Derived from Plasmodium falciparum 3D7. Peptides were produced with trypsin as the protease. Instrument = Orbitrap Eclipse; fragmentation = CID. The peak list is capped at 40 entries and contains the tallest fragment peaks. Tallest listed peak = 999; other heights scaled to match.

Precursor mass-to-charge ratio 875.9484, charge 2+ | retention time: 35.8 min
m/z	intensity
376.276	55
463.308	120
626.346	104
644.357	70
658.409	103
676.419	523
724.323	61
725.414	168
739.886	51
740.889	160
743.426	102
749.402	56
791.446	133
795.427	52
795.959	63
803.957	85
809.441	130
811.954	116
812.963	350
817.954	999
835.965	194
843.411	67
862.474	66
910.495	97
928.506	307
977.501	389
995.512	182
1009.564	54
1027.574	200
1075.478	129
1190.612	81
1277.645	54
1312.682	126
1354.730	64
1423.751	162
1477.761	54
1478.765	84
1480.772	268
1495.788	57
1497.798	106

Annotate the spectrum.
[(376.276, "y1 +K(tmt)"), (463.308, "y2 +S"), (676.419, "y4 +NV"), (791.446, "y5 +D"), (928.506, "y6 +H"), (1027.574, "y7 +V"), (1354.730, "y10 +NNV"), (724.323, "b4"), (1075.478, "b7 +VHD"), (658.409, "y4-H2O"), (910.495, "y6-H2O"), (1009.564, "y7-H2O"), (626.346, "b4-H3PO4"), (725.414, "b5-H3PO4"), (862.474, "b6-H3PO4"), (977.501, "b7-H3PO4"), (1190.612, "b9-H3PO4"), (1277.645, "b10-H3PO4")]

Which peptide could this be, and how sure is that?
#1 (tmt)-S(ph)NNVVHDNVSK(tmt): firm, 99%

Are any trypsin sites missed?
There are none.